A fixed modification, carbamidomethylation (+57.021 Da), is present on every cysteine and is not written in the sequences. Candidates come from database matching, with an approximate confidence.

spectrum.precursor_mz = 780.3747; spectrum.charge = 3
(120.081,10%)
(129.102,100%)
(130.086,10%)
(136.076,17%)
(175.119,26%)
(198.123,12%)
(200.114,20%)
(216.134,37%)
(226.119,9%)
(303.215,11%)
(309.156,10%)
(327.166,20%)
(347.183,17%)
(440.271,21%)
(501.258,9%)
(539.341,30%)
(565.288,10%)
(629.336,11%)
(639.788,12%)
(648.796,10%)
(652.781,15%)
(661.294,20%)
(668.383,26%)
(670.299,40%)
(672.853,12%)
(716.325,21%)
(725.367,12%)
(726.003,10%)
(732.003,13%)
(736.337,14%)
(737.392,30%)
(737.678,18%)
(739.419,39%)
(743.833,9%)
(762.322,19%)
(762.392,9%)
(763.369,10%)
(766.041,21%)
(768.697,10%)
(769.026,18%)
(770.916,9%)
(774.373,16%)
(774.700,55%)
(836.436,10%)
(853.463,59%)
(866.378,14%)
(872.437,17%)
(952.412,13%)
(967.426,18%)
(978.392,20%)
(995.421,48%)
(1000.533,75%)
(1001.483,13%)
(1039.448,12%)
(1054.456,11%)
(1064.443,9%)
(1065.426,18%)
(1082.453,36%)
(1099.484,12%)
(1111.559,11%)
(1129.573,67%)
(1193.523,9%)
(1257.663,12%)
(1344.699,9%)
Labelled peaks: 129.102 [y1-H2O+], 1000.533 [y8+], 1129.573 [y9+], 853.463 [y7+], 774.700 [parent-NH3+++], 995.421 [b8+], 670.299 [b11++], 739.419 [y6+], 216.134 [int SK], 1082.453 [b9+], 539.341 [y4+], 668.383 [y5+], 440.271 [y3+], 978.392 [b8-NH3+], 200.114 [b1+], 661.294 [b11-H2O++], 762.322 [b6-NH3+], 967.426 [a8+], 1065.426 [b9-NH3+], 347.183 [b2+], 136.076 [Y immonium], 774.373 [parent-H2O+++], 866.378 [b7+], 1257.663 [y10+], 198.123 [int SK-H2O], 672.853 [y11++], 629.336 [y10++], 1111.559 [y9-H2O+], 1054.456 [a9+], 303.215 [y2+], 120.081 [F immonium], 565.288 [y9++], 836.436 [y7-NH3+], 130.086 [y1-NH3+], 1064.443 [b9-H2O+], 1344.699 [y11+], 743.833 [b12++], 1193.523 [b10-NH3+], 501.258 [b4+]
Top candidate: [+43.0058]-RFPGYDSESKEFNAEVHRK
ID confidence: 99%
Error: -2.9 ppm
Share of listed intensity explained: 73%
From protein: Large ribosomal subunit protein uL18 (RPL5, P46777)
Taxon: Homo sapiens
Stretches of unproven order: P3-G4, Y5-S7, R18-K19

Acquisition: The sample derives from Homo sapiens. The sample: clinical group: histologically normal; time: adult; material: natural killer cells; extract: basic reversed-phase peptide fractionation; method: basic reversed-phase fractionation, LTQ Orbitrap Elite; fraction: 25. Proteolytic enzyme: trypsin. Peptide fragmentation: HCD.